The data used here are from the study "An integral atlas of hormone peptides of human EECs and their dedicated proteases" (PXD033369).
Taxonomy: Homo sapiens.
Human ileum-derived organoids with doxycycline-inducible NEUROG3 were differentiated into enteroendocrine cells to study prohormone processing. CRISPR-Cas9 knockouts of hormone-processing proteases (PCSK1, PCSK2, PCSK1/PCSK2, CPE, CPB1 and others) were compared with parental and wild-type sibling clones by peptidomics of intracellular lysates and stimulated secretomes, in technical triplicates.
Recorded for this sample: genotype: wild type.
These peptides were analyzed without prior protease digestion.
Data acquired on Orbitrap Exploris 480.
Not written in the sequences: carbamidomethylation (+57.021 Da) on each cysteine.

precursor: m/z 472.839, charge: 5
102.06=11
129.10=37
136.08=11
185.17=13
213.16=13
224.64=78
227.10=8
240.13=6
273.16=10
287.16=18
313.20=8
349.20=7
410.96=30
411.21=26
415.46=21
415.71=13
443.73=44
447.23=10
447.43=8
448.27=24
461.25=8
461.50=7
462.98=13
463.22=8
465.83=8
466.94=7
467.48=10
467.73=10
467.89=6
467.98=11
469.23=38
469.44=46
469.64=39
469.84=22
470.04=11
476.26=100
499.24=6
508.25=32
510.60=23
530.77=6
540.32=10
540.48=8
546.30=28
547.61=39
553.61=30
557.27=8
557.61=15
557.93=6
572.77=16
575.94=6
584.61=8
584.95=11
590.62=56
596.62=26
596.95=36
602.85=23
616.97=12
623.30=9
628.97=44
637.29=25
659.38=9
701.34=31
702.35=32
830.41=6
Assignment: VRGYPEEKKEEEGSANRRPE (0.99)
Elemental formula: C98H158N32O36
Monoisotopic mass: 2359.1516 Da
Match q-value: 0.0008
From protein: Chromogranin-A (CHGA, P10645)
Species: Homo sapiens
Matched peaks:
imm. E 102.06
imm. Y 136.08
y2-H2O 227.10
b5²⁺ 287.16
b3 313.20
y8²⁺ 443.73
a4 448.27
y12³⁺ 467.89
parent-H2O⁵⁺ 469.23
parent-NH3⁵⁺ 469.44
parent-NH3⁵⁺ iso1 469.64
parent-NH3⁵⁺ iso2 469.84
parent-NH3⁵⁺ iso3 470.04
b4 476.26
y9-H2O²⁺ 499.24
y9²⁺ 508.25
y13³⁺ 510.60
y14³⁺ 553.61
y10²⁺ 572.77
y15³⁺ 596.62
y15³⁺ iso1 596.95
y16³⁺ 628.97
y11²⁺ 637.29
y12²⁺ 701.34
b6 702.35